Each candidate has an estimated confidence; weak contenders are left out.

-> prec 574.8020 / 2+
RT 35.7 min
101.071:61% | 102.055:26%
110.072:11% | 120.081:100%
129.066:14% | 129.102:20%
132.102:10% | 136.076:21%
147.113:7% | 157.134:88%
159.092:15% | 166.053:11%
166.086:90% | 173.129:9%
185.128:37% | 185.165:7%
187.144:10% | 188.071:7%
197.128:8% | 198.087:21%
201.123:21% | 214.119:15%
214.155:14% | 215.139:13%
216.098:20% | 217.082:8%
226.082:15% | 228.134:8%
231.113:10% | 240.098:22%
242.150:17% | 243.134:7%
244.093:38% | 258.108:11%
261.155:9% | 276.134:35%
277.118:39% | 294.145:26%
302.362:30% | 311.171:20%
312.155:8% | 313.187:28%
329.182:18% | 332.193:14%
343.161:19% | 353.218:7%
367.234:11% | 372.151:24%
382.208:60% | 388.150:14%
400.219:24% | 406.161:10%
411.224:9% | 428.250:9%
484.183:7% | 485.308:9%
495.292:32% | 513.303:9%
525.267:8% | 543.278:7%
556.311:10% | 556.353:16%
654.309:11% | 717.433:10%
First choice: AIQSIVNEQF
Certainty: confident, 99%
Also possible: none
PTMs: none; Elemental formula: C51H81N13O17; Calculated monoisotopic mass: 1147.5873 Da; Precursor error: +1.8 ppm; Intensity explained: 73%; Protein: Ferrochelatase (hemH, Q5ZYE7); Location: 322-331; Measured neutral mass: 1147.589 Da; Stretches of unproven order: A1-I2, V6-E8
Ions assigned: 101.071 (imm. Q), 102.055 (imm. E), 120.081 (imm. F), 157.134 (a2), 166.086 (y1), 173.129 (int. SI-CO), 185.128 (b2), 198.087 (int. QS-H2O), 201.123 (int. SI), 214.119 (int. VN), 214.155 (int. IQ-CO), 216.098 (int. QS), 226.082 (int. NE-H2O), 240.098 (int. EQ-H2O), 242.150 (int. IQ), 244.093 (int. NE), 258.108 (int. EQ), 276.134 (y2-H2O), 277.118 (y2-NH3), 294.145 (y2), 311.171 (int. IQS-H2O), 313.187 (b3), 329.182 (int. IQS), 343.161 (int. VNE), 372.151 (int. NEQ), 382.208 (b4-H2O), 400.219 (b4), 406.161 (y3-NH3), 428.250 (int. QSIV), 485.308 (a5), 495.292 (b5-H2O), 513.303 (b5)

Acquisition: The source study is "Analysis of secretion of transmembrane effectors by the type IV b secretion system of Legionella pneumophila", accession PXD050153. Species sampled: Legionella pneumophila. The peptides come from proteins digested with trypsin. Acquired on Q Exactive with HCD.